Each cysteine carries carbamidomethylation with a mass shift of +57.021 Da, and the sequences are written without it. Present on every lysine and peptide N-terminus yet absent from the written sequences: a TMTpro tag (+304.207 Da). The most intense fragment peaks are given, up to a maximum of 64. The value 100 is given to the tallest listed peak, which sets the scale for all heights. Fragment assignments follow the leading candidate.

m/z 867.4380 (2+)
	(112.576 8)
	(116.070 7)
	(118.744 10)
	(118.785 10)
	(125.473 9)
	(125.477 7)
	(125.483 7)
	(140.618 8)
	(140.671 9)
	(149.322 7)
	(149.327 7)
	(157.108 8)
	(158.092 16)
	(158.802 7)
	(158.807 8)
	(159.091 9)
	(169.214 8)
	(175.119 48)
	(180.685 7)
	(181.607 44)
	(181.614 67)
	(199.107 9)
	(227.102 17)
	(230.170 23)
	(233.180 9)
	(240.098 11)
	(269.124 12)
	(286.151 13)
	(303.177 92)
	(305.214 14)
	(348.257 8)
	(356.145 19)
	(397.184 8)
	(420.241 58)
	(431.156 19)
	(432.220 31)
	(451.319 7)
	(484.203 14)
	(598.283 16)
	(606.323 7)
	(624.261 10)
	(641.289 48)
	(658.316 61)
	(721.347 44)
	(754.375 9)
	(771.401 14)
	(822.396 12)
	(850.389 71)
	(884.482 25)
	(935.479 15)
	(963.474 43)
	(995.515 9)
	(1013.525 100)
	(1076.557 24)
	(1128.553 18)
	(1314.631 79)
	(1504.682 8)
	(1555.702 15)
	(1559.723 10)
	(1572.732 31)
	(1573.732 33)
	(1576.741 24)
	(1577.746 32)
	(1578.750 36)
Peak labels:
| m/z | ion |
|---|---|
| 175.119 | y_1+ +R |
| 303.177 | y_2+ +Q |
| 432.220 | y_3+ +E |
| 658.316 | y_5+ +PE |
| 771.401 | y_6+ +I |
| 884.482 | y_7+ +I |
| 1013.525 | y_8+ +E |
| 1128.553 | y_9+ +D |
| 1314.631 | y_10+ +W |
| 420.241 | b_1+ +D |
| 606.323 | b_2+ +W |
| 721.347 | b_3+ +D |
| 850.389 | b_4+ +E |
| 963.474 | b_5+ +I |
| 1076.557 | b_6+ +I |
| 157.108 | y_1-H2O+ |
| 158.092 | y_1-NH3+ |
| 286.151 | y_2-NH3+ |
| 641.289 | y_5-NH3+ |
| 754.375 | y_6-NH3+ |
| 995.515 | y_8-H2O+ |
| 822.396 | a_4+ |
| 935.479 | a_5+ |
| 199.107 | int. PE-CO |
| 227.102 | int. PE |
| 356.145 | int. PEE |
| 431.156 | int. WDE |
| 484.203 | int. PEEQ |
| 159.091 | imm W |
| 305.214 | cleaved tag |
Candidates, best first:
1. DWDEIIPEEQR - very strong, 99%
Modified residues: only the fixed ones
Monoisotopic mass: 1732.8593 Da
Mass error: +1.3 ppm
Matched intensity: 65%
Taxon: Homo sapiens
Neutral mass: 1732.861 Da
Order not fixed by the main ion series: P7-E8

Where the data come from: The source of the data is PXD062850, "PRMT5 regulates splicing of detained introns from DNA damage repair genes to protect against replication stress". Organism of origin: Homo sapiens. The sample: material: Merkel cell carcinoma cells. The enzyme used for digestion was trypsin. Acquired on Orbitrap Eclipse with HCD.